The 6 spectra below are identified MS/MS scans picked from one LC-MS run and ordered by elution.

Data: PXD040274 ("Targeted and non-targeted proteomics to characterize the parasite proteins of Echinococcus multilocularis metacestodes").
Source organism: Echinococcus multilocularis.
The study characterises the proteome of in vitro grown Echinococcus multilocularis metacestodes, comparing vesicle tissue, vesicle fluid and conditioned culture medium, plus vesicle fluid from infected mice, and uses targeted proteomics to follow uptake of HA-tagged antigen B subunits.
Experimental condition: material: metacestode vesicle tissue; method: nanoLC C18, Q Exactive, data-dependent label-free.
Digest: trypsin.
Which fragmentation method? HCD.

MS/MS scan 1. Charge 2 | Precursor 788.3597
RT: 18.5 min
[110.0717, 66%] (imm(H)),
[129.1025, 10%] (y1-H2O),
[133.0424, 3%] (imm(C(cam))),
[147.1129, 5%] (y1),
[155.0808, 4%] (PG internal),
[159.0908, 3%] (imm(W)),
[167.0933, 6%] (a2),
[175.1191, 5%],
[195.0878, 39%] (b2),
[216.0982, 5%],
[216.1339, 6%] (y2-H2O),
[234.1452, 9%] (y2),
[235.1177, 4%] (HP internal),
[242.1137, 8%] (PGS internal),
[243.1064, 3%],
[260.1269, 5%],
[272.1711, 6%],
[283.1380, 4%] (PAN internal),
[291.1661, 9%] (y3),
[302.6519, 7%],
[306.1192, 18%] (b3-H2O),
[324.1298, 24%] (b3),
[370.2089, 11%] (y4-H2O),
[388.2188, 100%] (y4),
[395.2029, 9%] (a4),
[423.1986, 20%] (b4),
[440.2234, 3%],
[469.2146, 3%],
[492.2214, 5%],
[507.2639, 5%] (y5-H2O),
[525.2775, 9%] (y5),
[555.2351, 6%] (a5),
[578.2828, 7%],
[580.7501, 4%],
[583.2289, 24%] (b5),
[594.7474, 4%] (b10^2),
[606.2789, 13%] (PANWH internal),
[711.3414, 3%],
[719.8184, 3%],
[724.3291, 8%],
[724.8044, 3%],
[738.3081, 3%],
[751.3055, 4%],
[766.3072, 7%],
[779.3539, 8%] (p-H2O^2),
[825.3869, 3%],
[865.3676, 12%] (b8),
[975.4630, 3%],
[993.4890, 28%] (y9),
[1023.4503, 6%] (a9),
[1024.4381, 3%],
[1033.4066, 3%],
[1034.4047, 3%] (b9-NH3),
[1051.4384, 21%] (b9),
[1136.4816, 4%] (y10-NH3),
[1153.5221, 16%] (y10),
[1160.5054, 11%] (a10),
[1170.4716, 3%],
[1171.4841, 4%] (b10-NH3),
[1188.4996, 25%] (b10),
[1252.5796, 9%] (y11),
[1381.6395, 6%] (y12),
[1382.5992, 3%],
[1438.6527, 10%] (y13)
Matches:
1. HGEVC(cam)PANWHPGSK [confident, 99%]
Elemental formula: C68H98N22O20S
Calculated mass: 1574.7048 Da
Precursor error: +0.0 ppm
Stretches of unproven order: P6-N8

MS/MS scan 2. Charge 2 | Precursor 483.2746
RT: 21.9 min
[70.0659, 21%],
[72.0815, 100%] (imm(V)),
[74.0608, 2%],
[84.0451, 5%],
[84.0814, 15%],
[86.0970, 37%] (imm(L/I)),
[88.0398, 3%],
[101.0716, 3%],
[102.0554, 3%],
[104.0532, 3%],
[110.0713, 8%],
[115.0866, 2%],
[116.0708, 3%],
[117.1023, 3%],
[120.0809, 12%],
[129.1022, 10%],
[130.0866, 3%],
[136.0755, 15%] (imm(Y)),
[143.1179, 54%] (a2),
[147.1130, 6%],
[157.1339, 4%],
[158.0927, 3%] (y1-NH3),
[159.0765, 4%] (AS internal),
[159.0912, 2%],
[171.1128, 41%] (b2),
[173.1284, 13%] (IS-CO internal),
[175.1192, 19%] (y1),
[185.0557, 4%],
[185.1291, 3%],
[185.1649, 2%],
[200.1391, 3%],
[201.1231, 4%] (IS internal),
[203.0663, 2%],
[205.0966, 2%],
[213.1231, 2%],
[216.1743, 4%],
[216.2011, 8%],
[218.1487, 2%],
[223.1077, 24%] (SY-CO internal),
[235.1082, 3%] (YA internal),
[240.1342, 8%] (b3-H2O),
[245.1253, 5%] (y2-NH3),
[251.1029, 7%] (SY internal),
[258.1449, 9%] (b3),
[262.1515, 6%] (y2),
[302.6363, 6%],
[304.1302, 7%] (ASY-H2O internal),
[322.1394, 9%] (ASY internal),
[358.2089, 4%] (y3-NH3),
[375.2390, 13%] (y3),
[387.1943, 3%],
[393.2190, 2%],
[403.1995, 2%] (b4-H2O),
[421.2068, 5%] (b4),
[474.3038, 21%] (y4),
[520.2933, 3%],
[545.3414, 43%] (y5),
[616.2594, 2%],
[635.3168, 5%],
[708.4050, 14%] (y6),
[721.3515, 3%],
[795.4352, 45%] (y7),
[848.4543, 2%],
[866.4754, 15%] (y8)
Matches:
1. VASYAVISR [confident, 99%]
Elemental formula: C43H72N12O13
Calculated mass: 964.5342 Da
Precursor error: +0.5 ppm
Stretches of unproven order: none

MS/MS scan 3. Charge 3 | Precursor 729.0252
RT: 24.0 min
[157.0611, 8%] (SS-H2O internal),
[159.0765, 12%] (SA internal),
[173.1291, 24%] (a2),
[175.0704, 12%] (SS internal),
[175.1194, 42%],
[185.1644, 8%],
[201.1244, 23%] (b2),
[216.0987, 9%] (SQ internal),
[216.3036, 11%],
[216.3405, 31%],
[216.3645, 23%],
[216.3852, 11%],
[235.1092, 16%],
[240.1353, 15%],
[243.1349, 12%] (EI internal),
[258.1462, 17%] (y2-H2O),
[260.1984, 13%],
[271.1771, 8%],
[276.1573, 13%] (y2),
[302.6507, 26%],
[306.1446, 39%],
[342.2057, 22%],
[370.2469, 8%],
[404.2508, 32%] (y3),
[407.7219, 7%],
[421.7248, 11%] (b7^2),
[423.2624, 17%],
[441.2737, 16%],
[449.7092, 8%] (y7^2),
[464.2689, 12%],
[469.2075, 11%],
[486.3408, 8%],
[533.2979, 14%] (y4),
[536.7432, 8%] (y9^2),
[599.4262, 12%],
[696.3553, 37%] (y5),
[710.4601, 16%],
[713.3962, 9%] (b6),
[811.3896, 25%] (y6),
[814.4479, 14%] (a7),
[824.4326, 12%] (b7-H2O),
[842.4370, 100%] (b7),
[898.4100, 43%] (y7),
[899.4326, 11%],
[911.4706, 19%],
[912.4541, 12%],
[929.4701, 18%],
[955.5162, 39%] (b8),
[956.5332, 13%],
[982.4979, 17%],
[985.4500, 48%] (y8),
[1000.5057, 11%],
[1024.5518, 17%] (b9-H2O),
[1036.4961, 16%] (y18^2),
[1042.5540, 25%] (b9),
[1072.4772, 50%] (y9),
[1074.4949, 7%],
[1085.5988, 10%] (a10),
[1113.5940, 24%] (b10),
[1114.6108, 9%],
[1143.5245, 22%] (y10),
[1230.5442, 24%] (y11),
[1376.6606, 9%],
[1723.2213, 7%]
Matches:
1. ISQLRDEISASSSDYEKEK [confident, 99%]
Elemental formula: C91H149N25O37
Calculated mass: 2184.0546 Da
Precursor error: -0.4 ppm
Stretches of unproven order: Q3-D6, E18-K19

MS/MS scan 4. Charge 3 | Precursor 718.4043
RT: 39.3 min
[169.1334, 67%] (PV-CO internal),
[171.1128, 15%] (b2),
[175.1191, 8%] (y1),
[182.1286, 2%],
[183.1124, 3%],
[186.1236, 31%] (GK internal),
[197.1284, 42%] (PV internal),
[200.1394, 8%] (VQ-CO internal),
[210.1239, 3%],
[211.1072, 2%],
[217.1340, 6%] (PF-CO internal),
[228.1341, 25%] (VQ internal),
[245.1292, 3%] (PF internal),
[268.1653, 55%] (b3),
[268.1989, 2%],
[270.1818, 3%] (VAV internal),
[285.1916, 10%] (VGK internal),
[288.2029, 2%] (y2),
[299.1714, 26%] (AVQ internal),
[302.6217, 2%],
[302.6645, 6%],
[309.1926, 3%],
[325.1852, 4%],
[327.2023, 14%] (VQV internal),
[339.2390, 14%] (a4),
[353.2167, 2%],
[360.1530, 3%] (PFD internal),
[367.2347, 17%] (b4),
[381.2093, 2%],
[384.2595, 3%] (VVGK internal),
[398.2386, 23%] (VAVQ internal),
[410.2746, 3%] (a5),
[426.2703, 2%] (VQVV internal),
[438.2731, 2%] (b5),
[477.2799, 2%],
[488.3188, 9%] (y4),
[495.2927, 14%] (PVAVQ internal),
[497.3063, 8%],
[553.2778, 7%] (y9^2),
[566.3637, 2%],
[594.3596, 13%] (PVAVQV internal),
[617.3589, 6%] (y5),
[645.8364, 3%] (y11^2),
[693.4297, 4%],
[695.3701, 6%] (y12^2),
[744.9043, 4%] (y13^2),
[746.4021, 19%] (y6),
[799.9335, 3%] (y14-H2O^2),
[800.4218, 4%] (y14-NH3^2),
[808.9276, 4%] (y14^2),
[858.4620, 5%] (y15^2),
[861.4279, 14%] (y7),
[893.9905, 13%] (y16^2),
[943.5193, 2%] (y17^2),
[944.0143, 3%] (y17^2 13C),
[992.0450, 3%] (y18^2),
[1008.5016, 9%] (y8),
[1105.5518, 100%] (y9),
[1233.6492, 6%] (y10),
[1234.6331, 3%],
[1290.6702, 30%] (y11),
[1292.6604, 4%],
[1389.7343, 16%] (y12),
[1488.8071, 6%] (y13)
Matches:
1. GLPVAVQVVGKPFDEETVLR [confident, 99%]
Elemental formula: C98H161N25O29
Calculated mass: 2152.1892 Da
Precursor error: +0.9 ppm
Stretches of unproven order: G1-L2, T17-V18

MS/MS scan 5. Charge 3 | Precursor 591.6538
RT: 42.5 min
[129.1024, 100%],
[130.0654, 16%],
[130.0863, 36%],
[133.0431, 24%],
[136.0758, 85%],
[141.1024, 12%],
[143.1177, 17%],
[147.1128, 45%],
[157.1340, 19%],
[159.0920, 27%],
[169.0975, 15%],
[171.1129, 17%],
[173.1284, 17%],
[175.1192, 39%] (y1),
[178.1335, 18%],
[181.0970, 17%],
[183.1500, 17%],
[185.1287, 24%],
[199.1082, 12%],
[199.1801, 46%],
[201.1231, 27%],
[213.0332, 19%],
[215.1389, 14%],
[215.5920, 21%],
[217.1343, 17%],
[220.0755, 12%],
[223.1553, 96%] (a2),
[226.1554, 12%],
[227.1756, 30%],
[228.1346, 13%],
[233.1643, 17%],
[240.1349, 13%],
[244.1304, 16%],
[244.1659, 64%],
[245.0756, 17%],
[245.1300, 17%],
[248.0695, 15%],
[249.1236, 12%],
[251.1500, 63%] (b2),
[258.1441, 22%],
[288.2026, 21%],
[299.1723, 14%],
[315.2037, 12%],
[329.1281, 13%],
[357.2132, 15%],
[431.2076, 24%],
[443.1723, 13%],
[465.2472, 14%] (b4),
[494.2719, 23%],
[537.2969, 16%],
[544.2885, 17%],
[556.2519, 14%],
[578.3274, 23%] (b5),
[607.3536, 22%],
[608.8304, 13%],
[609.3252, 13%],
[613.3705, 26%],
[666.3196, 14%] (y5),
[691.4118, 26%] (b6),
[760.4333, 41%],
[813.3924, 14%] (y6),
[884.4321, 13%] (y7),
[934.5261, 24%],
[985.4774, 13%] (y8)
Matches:
1. HLVDLLPTAFEFNTR [fairly confident, 90%]
2. LLTEPAC(cam)NIFANLAPK at M+1 [doubtful, 5%]
The evidence is split between these peptides.
Elemental formula: C82H125N21O23
Calculated mass: 1771.9257 Da
Precursor error: +7.8 ppm
Stretches of unproven order: H1-L2, V3-D4, E11-T14

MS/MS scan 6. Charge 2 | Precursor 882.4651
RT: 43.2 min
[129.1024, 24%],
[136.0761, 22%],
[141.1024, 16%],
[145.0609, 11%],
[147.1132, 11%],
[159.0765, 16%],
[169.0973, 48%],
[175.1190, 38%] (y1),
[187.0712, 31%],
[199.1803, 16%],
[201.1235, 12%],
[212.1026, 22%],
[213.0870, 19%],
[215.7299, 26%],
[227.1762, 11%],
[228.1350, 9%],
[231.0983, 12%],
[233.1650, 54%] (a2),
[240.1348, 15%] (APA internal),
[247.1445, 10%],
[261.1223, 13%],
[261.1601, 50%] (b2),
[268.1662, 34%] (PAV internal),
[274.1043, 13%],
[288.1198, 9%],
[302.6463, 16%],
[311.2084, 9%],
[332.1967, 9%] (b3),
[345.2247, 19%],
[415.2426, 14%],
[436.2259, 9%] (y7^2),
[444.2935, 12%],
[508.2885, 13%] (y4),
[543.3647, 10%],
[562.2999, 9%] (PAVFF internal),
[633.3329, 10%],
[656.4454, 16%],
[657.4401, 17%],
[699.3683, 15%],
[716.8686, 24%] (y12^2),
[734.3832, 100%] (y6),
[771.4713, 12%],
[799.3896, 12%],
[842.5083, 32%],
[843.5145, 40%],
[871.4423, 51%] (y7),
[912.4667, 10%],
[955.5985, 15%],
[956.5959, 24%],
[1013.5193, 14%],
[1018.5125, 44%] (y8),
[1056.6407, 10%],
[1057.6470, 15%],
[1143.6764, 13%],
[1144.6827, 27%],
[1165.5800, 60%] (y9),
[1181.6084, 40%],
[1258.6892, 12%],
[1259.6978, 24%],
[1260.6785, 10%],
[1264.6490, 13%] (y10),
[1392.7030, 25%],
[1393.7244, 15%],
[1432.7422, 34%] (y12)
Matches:
1. FLAPAVFFHPEFVSR [confident, 99%]
Elemental formula: C88H122N20O19
Calculated mass: 1762.9195 Da
Precursor error: -2.2 ppm
Stretches of unproven order: F1-L2, P4-A5, P10-E11, F12-S14
Probable co-eluting peptide: SGETEDSTIADIVVGLR, charge 2, m/z 881.45; its peaks: b2 145.0609, b3 274.1043, y3 345.2247, y4 444.2935, y5 543.3647, y6 656.4454, y7 771.4713, y8 842.5083, y9 955.5985, y10 1056.6407, y11 1143.6764